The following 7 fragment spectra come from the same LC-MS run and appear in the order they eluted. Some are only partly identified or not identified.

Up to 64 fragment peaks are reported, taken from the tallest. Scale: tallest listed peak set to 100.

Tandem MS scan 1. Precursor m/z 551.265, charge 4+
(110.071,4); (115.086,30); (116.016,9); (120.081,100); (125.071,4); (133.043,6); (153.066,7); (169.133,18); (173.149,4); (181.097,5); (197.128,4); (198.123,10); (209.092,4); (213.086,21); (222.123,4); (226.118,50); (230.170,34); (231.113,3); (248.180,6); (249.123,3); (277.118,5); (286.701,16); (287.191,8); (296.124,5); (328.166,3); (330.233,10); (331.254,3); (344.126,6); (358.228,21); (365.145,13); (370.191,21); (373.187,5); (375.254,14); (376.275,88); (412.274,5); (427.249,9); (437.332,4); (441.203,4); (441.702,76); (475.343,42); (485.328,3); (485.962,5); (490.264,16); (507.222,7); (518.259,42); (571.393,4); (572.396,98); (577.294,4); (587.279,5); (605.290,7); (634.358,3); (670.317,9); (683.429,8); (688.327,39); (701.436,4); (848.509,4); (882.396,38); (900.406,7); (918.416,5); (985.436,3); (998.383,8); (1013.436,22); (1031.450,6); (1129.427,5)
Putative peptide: (+229.16)-GAC(+57.02)ST(+79.97)PDMPQFEPVK(+229.16) (very strong, 98%)
Modified residues: a TMT 6/10/11-plex tag on the N-terminus, carbamidomethylation on C3, phosphorylation on T5 and a TMT 6/10/11-plex tag on K15
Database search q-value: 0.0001
Assigned peaks:
(110.071,4) <none>; (115.086,30) <none>; (116.016,9) <none>; (120.081,100) <imm. F>; (125.071,4) <none>; (133.043,6) <imm. C(cam)>; (153.066,7) <none>; (169.133,18) <PV-CO internal>; (173.149,4) <none>; (181.097,5) <none>; (197.128,4) <PV internal>; (198.123,10) <PQ-CO internal>; (209.092,4) <none>; (213.086,21) <PD internal>; (222.123,4) <none>; (226.118,50) <PQ internal>; (230.170,34) <tag ion>; (231.113,3) <none>; (248.180,6) <none>; (249.123,3) <FE-CO internal>; (277.118,5) <FE internal>; (286.701,16) <y3++>; (287.191,8) <b1>; (296.124,5) <none>; (328.166,3) <none>; (330.233,10) <a2>; (331.254,3) <none>; (344.126,6) <PDM internal>; (358.228,21) <b2>; (365.145,13) <none>; (370.191,21) <none>; (373.187,5) <PQF internal>; (375.254,14) <none>; (376.275,88) <y1>; (412.274,5) <none>; (427.249,9) <none>; (437.332,4) <none>; (441.203,4) <none>; (441.702,76) <none>; (475.343,42) <y2>; (485.328,3) <none>; (485.962,5) <none>; (490.264,16) <a3>; (507.222,7) <none>; (518.259,42) <b3>; (571.393,4) <none>; (572.396,98) <y3>; (577.294,4) <a4>; (587.279,5) <b4-H2O>; (605.290,7) <b4>; (634.358,3) <none>; (670.317,9) <none>; (683.429,8) <y4-H2O>; (688.327,39) <b5-H3PO4>; (701.436,4) <y4>; (848.509,4) <y5>; (882.396,38) <none>; (900.406,7) <b7-H3PO4>; (918.416,5) <none>; (985.436,3) <none>; (998.383,8) <b7>; (1013.436,22) <none>; (1031.450,6) <b8-H3PO4>; (1129.427,5) <b8>

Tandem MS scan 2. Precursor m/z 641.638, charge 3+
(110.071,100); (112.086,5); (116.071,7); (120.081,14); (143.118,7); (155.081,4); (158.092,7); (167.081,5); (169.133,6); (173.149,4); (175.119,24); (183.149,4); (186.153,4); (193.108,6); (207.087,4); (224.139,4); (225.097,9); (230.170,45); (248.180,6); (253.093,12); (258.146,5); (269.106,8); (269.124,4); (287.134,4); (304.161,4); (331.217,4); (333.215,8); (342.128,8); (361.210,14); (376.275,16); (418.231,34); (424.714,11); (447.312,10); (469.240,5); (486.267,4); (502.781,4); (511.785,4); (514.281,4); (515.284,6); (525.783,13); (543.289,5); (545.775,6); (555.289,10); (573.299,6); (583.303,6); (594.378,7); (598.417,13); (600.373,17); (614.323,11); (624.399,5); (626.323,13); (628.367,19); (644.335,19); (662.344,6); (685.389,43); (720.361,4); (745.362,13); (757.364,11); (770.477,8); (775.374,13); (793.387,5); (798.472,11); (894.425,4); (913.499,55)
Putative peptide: (+229.16)-MGPLGLDHMASS(+79.97)IER (moderate, 75%) or (+229.16)-MGPLGLDHMAS(+79.97)SIER (very weak, 20%)
Assigned peaks (first sequence):
(110.071,100) <imm. H>; (112.086,5) <imm. R-NH3>; (116.071,7) <none>; (120.081,14) <none>; (143.118,7) <none>; (155.081,4) <GP internal>; (158.092,7) <y1-NH3>; (167.081,5) <none>; (169.133,6) <none>; (173.149,4) <none>; (175.119,24) <y1>; (183.149,4) <none>; (186.153,4) <none>; (193.108,6) <none>; (207.087,4) <none>; (224.139,4) <none>; (225.097,9) <DH-CO internal>; (230.170,45) <tag ion>; (248.180,6) <none>; (253.093,12) <DH internal>; (258.146,5) <none>; (269.106,8) <HM internal>; (269.124,4) <none>; (287.134,4) <y2-NH3>; (304.161,4) <y2>; (331.217,4) <none>; (333.215,8) <a1>; (342.128,8) <none>; (361.210,14) <b1>; (376.275,16) <none>; (418.231,34) <b2>; (424.714,11) <none>; (447.312,10) <none>; (469.240,5) <none>; (486.267,4) <y4-H3PO4>; (502.781,4) <none>; (511.785,4) <none>; (514.281,4) <none>; (515.284,6) <b3>; (525.783,13) <b8++>; (543.289,5) <none>; (545.775,6) <none>; (555.289,10) <none>; (573.299,6) <y5-H3PO4>; (583.303,6) <none>; (594.378,7) <none>; (598.417,13) <none>; (600.373,17) <a4>; (614.323,11) <none>; (624.399,5) <none>; (626.323,13) <none>; (628.367,19) <b4>; (644.335,19) <y6-H3PO4>; (662.344,6) <none>; (685.389,43) <b5>; (720.361,4) <none>; (745.362,13) <none>; (757.364,11) <none>; (770.477,8) <a6>; (775.374,13) <y7-H3PO4>; (793.387,5) <none>; (798.472,11) <b6>; (894.425,4) <none>; (913.499,55) <b7>

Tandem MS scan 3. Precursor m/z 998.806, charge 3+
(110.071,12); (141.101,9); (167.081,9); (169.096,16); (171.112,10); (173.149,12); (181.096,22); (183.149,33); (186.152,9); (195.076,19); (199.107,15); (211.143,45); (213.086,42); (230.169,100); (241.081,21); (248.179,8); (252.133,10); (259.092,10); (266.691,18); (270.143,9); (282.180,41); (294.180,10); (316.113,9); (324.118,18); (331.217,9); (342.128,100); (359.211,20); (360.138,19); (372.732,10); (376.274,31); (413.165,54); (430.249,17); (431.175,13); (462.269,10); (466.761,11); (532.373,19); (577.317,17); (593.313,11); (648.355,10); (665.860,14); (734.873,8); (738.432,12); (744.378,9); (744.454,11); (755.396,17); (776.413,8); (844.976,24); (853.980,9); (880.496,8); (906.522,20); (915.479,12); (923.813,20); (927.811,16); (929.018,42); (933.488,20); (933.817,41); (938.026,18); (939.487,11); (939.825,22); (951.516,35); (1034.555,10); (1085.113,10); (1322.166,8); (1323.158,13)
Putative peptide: (+229.16)-EAFAQRPSS(+79.97)APDLMC(+57.02)LS(+79.97)PDRK(+229.16) (weak, 60%) or (+229.16)-EAFAQRPS(+79.97)SAPDLMC(+57.02)LS(+79.97)PDRK(+229.16) (weak, 40%)
Assigned peaks (first sequence):
(110.071,12) <none>; (141.101,9) <none>; (167.081,9) <none>; (169.096,16) <none>; (171.112,10) <none>; (173.149,12) <none>; (181.096,22) <none>; (183.149,33) <none>; (186.152,9) <none>; (195.076,19) <none>; (199.107,15) <none>; (211.143,45) <none>; (213.086,42) <none>; (230.169,100) <tag ion>; (241.081,21) <none>; (248.179,8) <none>; (252.133,10) <none>; (259.092,10) <none>; (266.691,18) <y2++>; (270.143,9) <none>; (282.180,41) <none>; (294.180,10) <none>; (316.113,9) <none>; (324.118,18) <none>; (331.217,9) <a1>; (342.128,100) <none>; (359.211,20) <b1>; (360.138,19) <none>; (372.732,10) <y4++>; (376.274,31) <y1>; (413.165,54) <none>; (430.249,17) <b2>; (431.175,13) <none>; (462.269,10) <none>; (466.761,11) <b6++>; (532.373,19) <y2>; (577.317,17) <b3>; (593.313,11) <b9-H3PO4++>; (648.355,10) <b4>; (665.860,14) <y9-H3PO4++>; (734.873,8) <b12-H3PO4++>; (738.432,12) <none>; (744.378,9) <none>; (744.454,11) <y4>; (755.396,17) <none>; (776.413,8) <b5>; (844.976,24) <none>; (853.980,9) <none>; (880.496,8) <none>; (906.522,20) <none>; (915.479,12) <b6-NH3>; (923.813,20) <none>; (927.811,16) <none>; (929.018,42) <none>; (933.488,20) <none>; (933.817,41) <none>; (938.026,18) <none>; (939.487,11) <none>; (939.825,22) <none>; (951.516,35) <none>; (1034.555,10) <none>; (1085.113,10) <none>; (1322.166,8) <none>; (1323.158,13) <none>

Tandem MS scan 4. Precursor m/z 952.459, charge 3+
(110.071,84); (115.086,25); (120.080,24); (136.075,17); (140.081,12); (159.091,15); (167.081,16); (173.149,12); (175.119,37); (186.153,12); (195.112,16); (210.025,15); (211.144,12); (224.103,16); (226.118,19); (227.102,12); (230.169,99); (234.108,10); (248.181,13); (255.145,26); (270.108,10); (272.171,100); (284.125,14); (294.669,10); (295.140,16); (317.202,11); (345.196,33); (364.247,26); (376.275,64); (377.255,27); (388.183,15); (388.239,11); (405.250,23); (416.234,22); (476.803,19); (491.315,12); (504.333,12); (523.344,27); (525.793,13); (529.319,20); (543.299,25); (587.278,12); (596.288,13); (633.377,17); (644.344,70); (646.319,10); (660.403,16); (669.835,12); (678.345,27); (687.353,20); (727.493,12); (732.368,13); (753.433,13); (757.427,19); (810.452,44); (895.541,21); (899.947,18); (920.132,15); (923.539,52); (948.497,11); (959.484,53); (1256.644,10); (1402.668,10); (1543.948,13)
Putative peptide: (+229.16)-DALDLSDINSEPPRGS(+79.97)FPSFEPR (moderate, 65%) or (+229.16)-DALDLSDINS(+79.97)EPPRGSFPSFEPR (very weak, 20%)
Assigned peaks (first sequence):
(110.071,84) <none>; (115.086,25) <none>; (120.080,24) <imm. F>; (136.075,17) <none>; (140.081,12) <none>; (159.091,15) <none>; (167.081,16) <none>; (173.149,12) <none>; (175.119,37) <y1>; (186.153,12) <none>; (195.112,16) <none>; (210.025,15) <none>; (211.144,12) <none>; (224.103,16) <none>; (226.118,19) <none>; (227.102,12) <none>; (230.169,99) <tag ion>; (234.108,10) <none>; (248.181,13) <none>; (255.145,26) <y2-NH3>; (270.108,10) <none>; (272.171,100) <y2>; (284.125,14) <none>; (294.669,10) <none>; (295.140,16) <none>; (317.202,11) <a1>; (345.196,33) <b1>; (364.247,26) <none>; (376.275,64) <none>; (377.255,27) <none>; (388.183,15) <none>; (388.239,11) <a2>; (405.250,23) <none>; (416.234,22) <b2>; (476.803,19) <none>; (491.315,12) <none>; (504.333,12) <none>; (523.344,27) <none>; (525.793,13) <none>; (529.319,20) <b3>; (543.299,25) <none>; (587.278,12) <none>; (596.288,13) <none>; (633.377,17) <none>; (644.344,70) <b4>; (646.319,10) <none>; (660.403,16) <none>; (669.835,12) <none>; (678.345,27) <y12-H3PO4++>; (687.353,20) <none>; (727.493,12) <none>; (732.368,13) <y6>; (753.433,13) <none>; (757.427,19) <b5>; (810.452,44) <none>; (895.541,21) <none>; (899.947,18) <y16-H3PO4++>; (920.132,15) <none>; (923.539,52) <none>; (948.497,11) <none>; (959.484,53) <b7>; (1256.644,10) <none>; (1402.668,10) <none>; (1543.948,13) <none>

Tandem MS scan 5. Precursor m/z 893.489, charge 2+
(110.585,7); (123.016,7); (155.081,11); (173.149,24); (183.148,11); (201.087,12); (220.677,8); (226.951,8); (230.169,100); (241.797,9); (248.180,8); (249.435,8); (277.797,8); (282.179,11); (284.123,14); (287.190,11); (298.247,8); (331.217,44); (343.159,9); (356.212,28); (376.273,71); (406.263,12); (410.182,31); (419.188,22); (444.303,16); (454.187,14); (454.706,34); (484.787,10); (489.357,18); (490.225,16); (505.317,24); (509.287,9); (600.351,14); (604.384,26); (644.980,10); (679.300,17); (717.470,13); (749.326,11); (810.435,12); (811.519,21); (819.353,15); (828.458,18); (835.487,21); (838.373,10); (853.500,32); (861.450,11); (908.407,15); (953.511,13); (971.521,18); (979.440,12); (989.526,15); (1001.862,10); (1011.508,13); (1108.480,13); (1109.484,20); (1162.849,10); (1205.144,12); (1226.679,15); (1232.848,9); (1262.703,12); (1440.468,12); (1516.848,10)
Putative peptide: (+229.16)-TISS(+79.97)LEEIVEK(+229.16) (weak, 60%) or (+229.16)-TIS(+79.97)SLEEIVEK(+229.16) (very weak, 35%)
Assigned peaks (first sequence):
(110.585,7) <none>; (123.016,7) <none>; (155.081,11) <none>; (173.149,24) <none>; (183.148,11) <none>; (201.087,12) <none>; (220.677,8) <none>; (226.951,8) <none>; (230.169,100) <tag ion>; (241.797,9) <none>; (248.180,8) <none>; (249.435,8) <none>; (277.797,8) <none>; (282.179,11) <none>; (284.123,14) <none>; (287.190,11) <none>; (298.247,8) <none>; (331.217,44) <b1>; (343.159,9) <none>; (356.212,28) <none>; (376.273,71) <y1>; (406.263,12) <none>; (410.182,31) <none>; (419.188,22) <none>; (444.303,16) <b2>; (454.187,14) <none>; (454.706,34) <none>; (484.787,10) <none>; (489.357,18) <none>; (490.225,16) <none>; (505.317,24) <y2>; (509.287,9) <none>; (600.351,14) <b4-H3PO4>; (604.384,26) <y3>; (644.980,10) <none>; (679.300,17) <none>; (717.470,13) <y4>; (749.326,11) <none>; (810.435,12) <none>; (811.519,21) <none>; (819.353,15) <none>; (828.458,18) <none>; (835.487,21) <none>; (838.373,10) <none>; (853.500,32) <none>; (861.450,11) <none>; (908.407,15) <none>; (953.511,13) <none>; (971.521,18) <b7-H3PO4>; (979.440,12) <none>; (989.526,15) <none>; (1001.862,10) <none>; (1011.508,13) <none>; (1108.480,13) <none>; (1109.484,20) <none>; (1162.849,10) <none>; (1205.144,12) <none>; (1226.679,15) <none>; (1232.848,9) <none>; (1262.703,12) <none>; (1440.468,12) <none>; (1516.848,10) <none>

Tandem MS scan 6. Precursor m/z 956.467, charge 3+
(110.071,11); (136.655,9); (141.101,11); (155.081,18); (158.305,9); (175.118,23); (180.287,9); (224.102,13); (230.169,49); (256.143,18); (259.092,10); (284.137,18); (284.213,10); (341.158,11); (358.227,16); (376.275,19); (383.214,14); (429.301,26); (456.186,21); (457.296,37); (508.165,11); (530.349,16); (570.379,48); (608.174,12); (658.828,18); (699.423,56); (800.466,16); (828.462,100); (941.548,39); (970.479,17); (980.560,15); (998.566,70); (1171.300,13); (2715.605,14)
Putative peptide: (+229.16)-AGVLEELGPWGDS(+79.97)LEETGAATGSRR (very weak, 25%) or (+229.16)-AGVLEELGPWGDSLEETGAATGS(+79.97)RR (very weak, 25%) or (+229.16)-AGVLEELGPWGDSLEETGAAT(+79.97)GSRR (very weak, 20%) or (+229.16)-AGVLEELGPWGDSLEET(+79.97)GAATGSRR (very weak, 15%)
Assigned peaks (first sequence):
(110.071,11) <none>; (136.655,9) <none>; (141.101,11) <none>; (155.081,18) <GP internal>; (158.305,9) <none>; (175.118,23) <y1>; (180.287,9) <none>; (224.102,13) <none>; (230.169,49) <tag ion>; (256.143,18) <PW-CO internal>; (259.092,10) <EE internal>; (284.137,18) <PW internal>; (284.213,10) <none>; (341.158,11) <GPW internal>; (358.227,16) <b2>; (376.275,19) <none>; (383.214,14) <none>; (429.301,26) <a3>; (456.186,21) <PWGD internal>; (457.296,37) <b3>; (508.165,11) <none>; (530.349,16) <none>; (570.379,48) <b4>; (608.174,12) <none>; (658.828,18) <y13-H3PO4++>; (699.423,56) <b5>; (800.466,16) <a6>; (828.462,100) <b6>; (941.548,39) <b7>; (970.479,17) <none>; (980.560,15) <b8-H2O>; (998.566,70) <b8>; (1171.300,13) <none>; (2715.605,14) <none>

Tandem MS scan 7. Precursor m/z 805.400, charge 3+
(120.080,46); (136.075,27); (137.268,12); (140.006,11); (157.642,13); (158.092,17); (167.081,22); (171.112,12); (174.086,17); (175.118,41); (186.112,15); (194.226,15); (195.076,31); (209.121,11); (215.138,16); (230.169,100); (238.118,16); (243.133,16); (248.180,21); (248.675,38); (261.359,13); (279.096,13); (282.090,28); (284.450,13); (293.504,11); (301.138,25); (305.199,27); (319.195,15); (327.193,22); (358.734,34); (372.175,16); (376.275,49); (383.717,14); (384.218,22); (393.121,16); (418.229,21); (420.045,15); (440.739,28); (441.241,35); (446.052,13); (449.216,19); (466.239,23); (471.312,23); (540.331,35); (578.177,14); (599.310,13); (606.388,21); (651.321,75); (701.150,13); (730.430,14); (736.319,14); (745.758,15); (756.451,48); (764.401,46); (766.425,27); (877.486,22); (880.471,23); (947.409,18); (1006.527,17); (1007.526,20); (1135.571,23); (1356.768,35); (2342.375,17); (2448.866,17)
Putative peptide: (+42.01)-AK(+229.16)S(+79.97)PENSTLEEILGQYQR (very strong, 99%)
Modified residues: acetylation on the N-terminus, a TMT 6/10/11-plex tag on K2 and phosphorylation on S3
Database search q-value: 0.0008
Assigned peaks:
(120.080,46) <none>; (136.075,27) <imm. Y>; (137.268,12) <none>; (140.006,11) <none>; (157.642,13) <none>; (158.092,17) <y1-NH3>; (167.081,22) <none>; (171.112,12) <none>; (174.086,17) <none>; (175.118,41) <y1>; (186.112,15) <none>; (194.226,15) <none>; (195.076,31) <none>; (209.121,11) <none>; (215.138,16) <none>; (230.169,100) <tag ion>; (238.118,16) <none>; (243.133,16) <none>; (248.180,21) <none>; (248.675,38) <none>; (261.359,13) <none>; (279.096,13) <none>; (282.090,28) <none>; (284.450,13) <none>; (293.504,11) <none>; (301.138,25) <none>; (305.199,27) <none>; (319.195,15) <b4-H3PO4++>; (327.193,22) <none>; (358.734,34) <none>; (372.175,16) <LEE internal>; (376.275,49) <none>; (383.717,14) <b5-H3PO4++>; (384.218,22) <none>; (393.121,16) <none>; (418.229,21) <none>; (420.045,15) <none>; (440.739,28) <b6-H3PO4++>; (441.241,35) <none>; (446.052,13) <none>; (449.216,19) <y3-NH3>; (466.239,23) <y3>; (471.312,23) <b2>; (540.331,35) <b3-H3PO4>; (578.177,14) <none>; (599.310,13) <none>; (606.388,21) <none>; (651.321,75) <y5>; (701.150,13) <none>; (730.430,14) <none>; (736.319,14) <none>; (745.758,15) <none>; (756.451,48) <none>; (764.401,46) <y6>; (766.425,27) <b5-H3PO4>; (877.486,22) <y7>; (880.471,23) <b6-H3PO4>; (947.409,18) <none>; (1006.527,17) <y8>; (1007.526,20) <y8 iso1>; (1135.571,23) <y9>; (1356.768,35) <none>; (2342.375,17) <none>; (2448.866,17) <none>

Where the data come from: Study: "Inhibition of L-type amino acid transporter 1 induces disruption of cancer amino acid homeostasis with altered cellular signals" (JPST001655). Species of origin: Homo sapiens. Conditions of this sample: material: biliary tract cancer cells; strain: KKU-100; time: 15 min; extract: Fe(III)-IMAC phosphopeptide enrichment. The peptides come from proteins digested with trypsin. For these measurements the instrument was Q Exactive.